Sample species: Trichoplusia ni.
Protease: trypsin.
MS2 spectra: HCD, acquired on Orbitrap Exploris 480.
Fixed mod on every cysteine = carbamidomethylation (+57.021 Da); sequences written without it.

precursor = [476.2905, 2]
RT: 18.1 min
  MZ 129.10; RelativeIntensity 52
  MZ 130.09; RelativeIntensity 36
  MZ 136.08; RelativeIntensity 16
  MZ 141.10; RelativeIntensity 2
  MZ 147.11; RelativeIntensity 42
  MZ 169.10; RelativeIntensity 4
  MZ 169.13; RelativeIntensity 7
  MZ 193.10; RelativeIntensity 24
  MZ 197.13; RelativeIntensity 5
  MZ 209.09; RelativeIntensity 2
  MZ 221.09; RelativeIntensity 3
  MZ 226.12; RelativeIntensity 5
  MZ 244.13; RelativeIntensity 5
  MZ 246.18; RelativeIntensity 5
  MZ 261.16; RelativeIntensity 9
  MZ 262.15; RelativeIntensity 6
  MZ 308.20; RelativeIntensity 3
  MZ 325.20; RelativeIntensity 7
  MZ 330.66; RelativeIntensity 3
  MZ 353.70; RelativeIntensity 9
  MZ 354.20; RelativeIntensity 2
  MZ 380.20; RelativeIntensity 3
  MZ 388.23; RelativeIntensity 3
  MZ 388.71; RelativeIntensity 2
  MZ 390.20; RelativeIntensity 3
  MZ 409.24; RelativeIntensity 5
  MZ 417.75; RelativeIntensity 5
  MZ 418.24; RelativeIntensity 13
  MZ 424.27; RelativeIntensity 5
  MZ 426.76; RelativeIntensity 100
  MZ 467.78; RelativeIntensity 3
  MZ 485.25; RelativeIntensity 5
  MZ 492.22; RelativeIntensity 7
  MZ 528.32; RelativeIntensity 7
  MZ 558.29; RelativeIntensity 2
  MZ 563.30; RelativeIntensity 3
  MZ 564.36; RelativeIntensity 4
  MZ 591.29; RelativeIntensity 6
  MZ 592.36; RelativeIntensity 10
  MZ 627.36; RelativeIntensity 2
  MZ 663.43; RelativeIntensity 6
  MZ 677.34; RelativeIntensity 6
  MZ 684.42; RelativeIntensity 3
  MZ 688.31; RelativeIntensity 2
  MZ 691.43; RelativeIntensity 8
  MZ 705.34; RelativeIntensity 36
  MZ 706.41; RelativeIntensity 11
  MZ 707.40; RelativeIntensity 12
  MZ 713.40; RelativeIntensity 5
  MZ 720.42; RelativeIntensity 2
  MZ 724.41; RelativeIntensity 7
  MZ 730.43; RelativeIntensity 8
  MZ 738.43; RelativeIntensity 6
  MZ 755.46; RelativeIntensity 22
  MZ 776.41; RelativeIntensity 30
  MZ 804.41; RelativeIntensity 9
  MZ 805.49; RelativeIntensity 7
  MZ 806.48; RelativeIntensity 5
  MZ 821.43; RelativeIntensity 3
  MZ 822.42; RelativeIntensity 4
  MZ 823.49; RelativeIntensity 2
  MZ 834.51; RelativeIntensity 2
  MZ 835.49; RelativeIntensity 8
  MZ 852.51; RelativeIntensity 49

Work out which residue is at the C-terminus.
Lysine, K.

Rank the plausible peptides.
VPARPGLNK - secure, 99%

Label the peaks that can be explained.
129.10 = y(1)-H2O, 130.09 = y(1)-NH3, 141.10 = int(PA-CO), 147.11 = y(1), 169.10 = int(PA), 169.13 = a(2), 197.13 = b(2), 244.13 = y(2)-NH3, 261.16 = y(2), 325.20 = int(PAR), 418.24 = y(8)-NH3(2+), 424.27 = b(4), 426.76 = y(8)(2+), 467.78 = p-NH3(2+), 528.32 = y(5), 592.36 = int(PARPGL), 663.43 = a(7), 684.42 = y(6), 691.43 = b(7), 738.43 = y(7)-NH3, 755.46 = y(7), 835.49 = y(8)-NH3, 852.51 = y(8)

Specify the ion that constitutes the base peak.
m/z 426.76 is assigned as y(8)(2+), that is, the last 8 residues (PARPGLNK), charge 2+.

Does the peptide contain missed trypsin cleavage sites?
There are none.

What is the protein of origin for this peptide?
Histone deacetylase complex subunit SAP30 homolog (LOC113508515, A0A7E5X2H6), residues 125 to 133.

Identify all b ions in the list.
b2, b4 and b7.